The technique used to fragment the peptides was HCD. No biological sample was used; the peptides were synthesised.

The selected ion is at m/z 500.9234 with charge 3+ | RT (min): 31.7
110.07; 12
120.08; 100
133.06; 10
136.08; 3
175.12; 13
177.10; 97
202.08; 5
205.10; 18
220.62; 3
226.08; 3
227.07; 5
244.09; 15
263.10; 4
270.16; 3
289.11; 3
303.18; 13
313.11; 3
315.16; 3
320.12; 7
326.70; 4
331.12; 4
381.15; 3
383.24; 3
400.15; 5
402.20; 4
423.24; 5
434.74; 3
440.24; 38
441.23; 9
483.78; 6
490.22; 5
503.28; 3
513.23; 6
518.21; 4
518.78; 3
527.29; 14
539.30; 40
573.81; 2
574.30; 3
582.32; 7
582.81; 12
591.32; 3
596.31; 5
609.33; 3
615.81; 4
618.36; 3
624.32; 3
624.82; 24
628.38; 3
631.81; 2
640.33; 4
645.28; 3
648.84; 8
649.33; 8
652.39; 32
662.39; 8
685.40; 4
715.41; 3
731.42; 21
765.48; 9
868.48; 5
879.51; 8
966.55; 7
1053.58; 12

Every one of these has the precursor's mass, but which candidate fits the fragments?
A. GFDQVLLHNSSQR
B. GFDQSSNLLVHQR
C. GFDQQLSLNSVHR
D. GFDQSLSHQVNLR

Choose B, GFDQSSNLLVHQR. Matched b and y ions stand at 8 for A, 19 for B, 7 for C and 9 for D.

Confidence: secure, 99%
Peak labels: immonium H (110.07) | immonium F (120.08) | y1 (175.12) | a2 (177.10) | int(SN) (202.08) | b2 (205.10) | y3^2+ (220.62) | int(DQ) (244.09) | int(FD) (263.10) | y4^2+ (270.16) | int(SSN) (289.11) | y2 (303.18) | int(DQS-H2O) (313.11) | int(SNL) (315.16) | b3 (320.12) | y5^2+ (326.70) | int(DQS) (331.12) | y6^2+ (383.24) | int(SSNL) (402.20) | y3 (440.24) | y8^2+ (483.78) | y9-NH3^2+ (518.78) | y9^2+ (527.29) | y4 (539.30) | y10-H2O^2+ (582.32) | y10-NH3^2+ (582.81) | y10^2+ (591.32) | y11-NH3^2+ (640.33) | y11^2+ (648.84) | y5 (652.39) | y6 (765.48) | y7 (879.51) | y8 (966.55) | y9 (1053.58)